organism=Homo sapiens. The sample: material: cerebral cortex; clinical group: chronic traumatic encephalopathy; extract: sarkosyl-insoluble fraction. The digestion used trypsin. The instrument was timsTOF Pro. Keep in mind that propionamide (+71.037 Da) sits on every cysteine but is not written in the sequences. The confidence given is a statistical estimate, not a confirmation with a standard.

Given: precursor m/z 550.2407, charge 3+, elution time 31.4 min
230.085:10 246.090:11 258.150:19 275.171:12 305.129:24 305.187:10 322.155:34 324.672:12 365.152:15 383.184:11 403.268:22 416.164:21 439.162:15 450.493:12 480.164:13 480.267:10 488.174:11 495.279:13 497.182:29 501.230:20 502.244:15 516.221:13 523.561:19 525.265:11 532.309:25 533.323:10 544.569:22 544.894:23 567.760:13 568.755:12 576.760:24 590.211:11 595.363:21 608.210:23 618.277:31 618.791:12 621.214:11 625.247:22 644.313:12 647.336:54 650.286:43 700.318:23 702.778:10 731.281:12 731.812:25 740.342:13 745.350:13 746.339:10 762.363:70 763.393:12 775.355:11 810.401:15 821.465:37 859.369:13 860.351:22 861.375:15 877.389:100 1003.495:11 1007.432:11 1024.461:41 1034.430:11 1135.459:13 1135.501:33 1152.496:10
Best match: WYM(+15.99)QFDDDEKQK (confidence 99%)
Mods: oxidation on M3; Monoisotopic mass: 1647.6875 Da; Error: +7.7 ppm; Backbone bonds with an ion: 10 of 11; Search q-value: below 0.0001; From protein: AP-2 complex subunit sigma (AP2S1, P53680); Residues: 19-30
Annotated peaks:
258.15,y2-NH3
275.17,y2
322.16,a2
403.27,y3
439.16,int YM(+15.99)Q
497.18,b3
501.23,int DEKQ
532.31,y4
544.57,precursor-NH3^3+
567.76,y9-H2O^2+
576.76,y9^2+
608.21,b4-NH3
618.28,y10-CH4SO^2+
625.25,b4
647.34,y5
650.29,y10^2+
731.81,y11^2+
745.35,y6-NH3
762.36,y6
859.37,y7-H2O
860.35,y7-NH3
877.39,y7
1007.43,y8-NH3
1024.46,y8
1135.50,y9-NH3
1152.50,y9